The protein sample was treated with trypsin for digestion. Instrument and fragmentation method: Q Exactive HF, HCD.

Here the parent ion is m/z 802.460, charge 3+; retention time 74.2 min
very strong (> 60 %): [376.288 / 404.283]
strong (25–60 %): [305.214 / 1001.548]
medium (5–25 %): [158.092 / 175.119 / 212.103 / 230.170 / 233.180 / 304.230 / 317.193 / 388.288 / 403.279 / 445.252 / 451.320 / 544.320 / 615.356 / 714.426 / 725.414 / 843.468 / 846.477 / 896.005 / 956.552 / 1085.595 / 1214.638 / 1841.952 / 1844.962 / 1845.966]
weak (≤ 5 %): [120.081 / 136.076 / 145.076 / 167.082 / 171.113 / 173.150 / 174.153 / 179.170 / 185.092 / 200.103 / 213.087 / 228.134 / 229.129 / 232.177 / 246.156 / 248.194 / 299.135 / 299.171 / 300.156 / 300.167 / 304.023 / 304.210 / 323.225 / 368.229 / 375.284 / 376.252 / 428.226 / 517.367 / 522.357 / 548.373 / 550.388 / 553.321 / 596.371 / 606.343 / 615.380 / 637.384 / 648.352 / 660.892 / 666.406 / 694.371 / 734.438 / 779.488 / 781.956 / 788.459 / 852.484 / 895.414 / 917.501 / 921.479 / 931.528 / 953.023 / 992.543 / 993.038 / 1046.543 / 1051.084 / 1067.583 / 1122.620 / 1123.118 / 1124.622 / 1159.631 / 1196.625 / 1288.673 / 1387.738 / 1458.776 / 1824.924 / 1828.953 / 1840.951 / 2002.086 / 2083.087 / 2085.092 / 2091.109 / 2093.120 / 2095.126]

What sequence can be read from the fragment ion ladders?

The precursor at m/z 802.460, charge 3+, has a neutral mass of 2404.358 Da.

y series, read from the C-terminus, starting from water plus a proton (19.018):
y1 175.119: +156.101 = R
y2 246.156: +71.037 = A
y3 317.193: +71.037 = A
y4 445.252: +128.059 = Q
y5 544.320: +99.068 = V
y6 615.356: +71.036 = A
y7 714.426: +99.070 = V
y8 843.468: +129.042 = E
y9 956.552: +113.084 = L/I
y10 1085.595: +129.043 = E
y11 1214.638: +129.043 = E
y ion 2002.086: +787.448 = an unassigned stretch
From the last y ion up to MH+: 403.28 = V with the terminal +304.21

b series, read from the N-terminus, beginning at a proton (1.007):
b1 404.283: +403.276 = V with the terminal +304.21
b3 615.380: +211.097 = perhaps N + P (order unknown)

Between the cleavages of b 615.380 and y 1214.638, by the precursor mass: 576.35 = an unassigned stretch

These singly charged ions give only part of the sequence: (+304.21)-V(211.097 Da)(576.35 Da)EELEVAVQAAR. Leu and Ile weigh the same, so both are written L.

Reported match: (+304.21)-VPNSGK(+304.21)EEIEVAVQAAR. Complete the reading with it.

Gap 211.097 -> PN (211.096)
Gap 576.35 -> SGK(+304.21) (576.356)
The peptide's calculated mass is 2404.357 Da.

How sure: 0.99
Matched peaks:
m/z 158.09: y1-NH3
m/z 171.11: int VA
m/z 175.12: y1
m/z 200.10: int QA
m/z 212.10: int PN
m/z 228.13: int VQ
m/z 229.13: y2-NH3
m/z 246.16: y2
m/z 299.14: int PNS
m/z 299.17: int AVQ
m/z 300.16: int EVA
m/z 300.17: y3-NH3
m/z 305.21: intact tag
m/z 317.19: y3
m/z 376.29: a1
m/z 404.28: b1
m/z 428.23: y4-NH3
m/z 445.25: y4
m/z 544.32: y5
m/z 596.37: b6²⁺
m/z 615.36: y6
m/z 615.38: b3
m/z 660.89: b7²⁺
m/z 714.43: y7
m/z 725.41: b8²⁺
m/z 781.96: b9²⁺
m/z 788.46: int PNSGK(+304.21)
m/z 843.47: y8
m/z 846.48: b10²⁺
m/z 852.48: y13²⁺
m/z 896.01: b11²⁺
m/z 917.50: int PNSGK(+304.21)E
m/z 931.53: b12²⁺
m/z 953.02: y15²⁺
m/z 956.55: y9
m/z 992.54: y16-H2O²⁺
m/z 993.04: y16-NH3²⁺
m/z 1001.55: y16²⁺
m/z 1067.58: y10-H2O
m/z 1085.60: y10
m/z 1196.63: y11-H2O
m/z 1214.64: y11
m/z 2002.09: y16